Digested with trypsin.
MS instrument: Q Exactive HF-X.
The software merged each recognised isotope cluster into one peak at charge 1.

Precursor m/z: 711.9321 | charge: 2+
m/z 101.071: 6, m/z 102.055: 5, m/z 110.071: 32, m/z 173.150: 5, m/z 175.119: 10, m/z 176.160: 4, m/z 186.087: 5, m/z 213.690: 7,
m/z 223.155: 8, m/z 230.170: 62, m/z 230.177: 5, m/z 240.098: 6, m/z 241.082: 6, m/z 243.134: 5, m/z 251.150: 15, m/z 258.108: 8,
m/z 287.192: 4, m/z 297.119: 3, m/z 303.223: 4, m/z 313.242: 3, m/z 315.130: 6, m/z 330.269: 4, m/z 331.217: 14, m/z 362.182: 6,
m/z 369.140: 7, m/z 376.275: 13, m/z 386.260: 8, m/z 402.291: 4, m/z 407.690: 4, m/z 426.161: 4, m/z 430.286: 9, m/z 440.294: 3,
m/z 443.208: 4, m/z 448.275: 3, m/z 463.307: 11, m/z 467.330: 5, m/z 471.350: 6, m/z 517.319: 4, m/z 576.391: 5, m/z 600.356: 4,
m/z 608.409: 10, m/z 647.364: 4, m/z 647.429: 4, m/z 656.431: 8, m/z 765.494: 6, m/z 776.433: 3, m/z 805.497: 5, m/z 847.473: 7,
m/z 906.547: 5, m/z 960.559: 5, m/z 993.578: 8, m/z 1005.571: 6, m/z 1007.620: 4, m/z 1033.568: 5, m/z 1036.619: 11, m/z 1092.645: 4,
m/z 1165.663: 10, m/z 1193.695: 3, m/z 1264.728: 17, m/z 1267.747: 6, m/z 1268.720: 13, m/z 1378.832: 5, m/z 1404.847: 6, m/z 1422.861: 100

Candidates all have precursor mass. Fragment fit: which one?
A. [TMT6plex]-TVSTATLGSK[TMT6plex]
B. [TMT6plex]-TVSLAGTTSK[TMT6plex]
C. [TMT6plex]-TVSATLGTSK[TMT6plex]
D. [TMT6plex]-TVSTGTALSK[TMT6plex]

D, namely [TMT6plex]-TVSTGTALSK[TMT6plex].

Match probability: 99%
Peak identities: y1 at 376.275, y2 at 463.307, y3 at 576.391, y4 at 647.429, y6 at 805.497, y7 at 906.547, y8 at 993.578, y9 at 1092.645, b1 at 331.217, b2 at 430.286, b3 at 517.319, b6 at 776.433, b7 at 847.473, b8 at 960.559, b4-H2O at 600.356, a1 at 303.223, a2 at 402.291, prec at 1422.861, tag ion at 230.170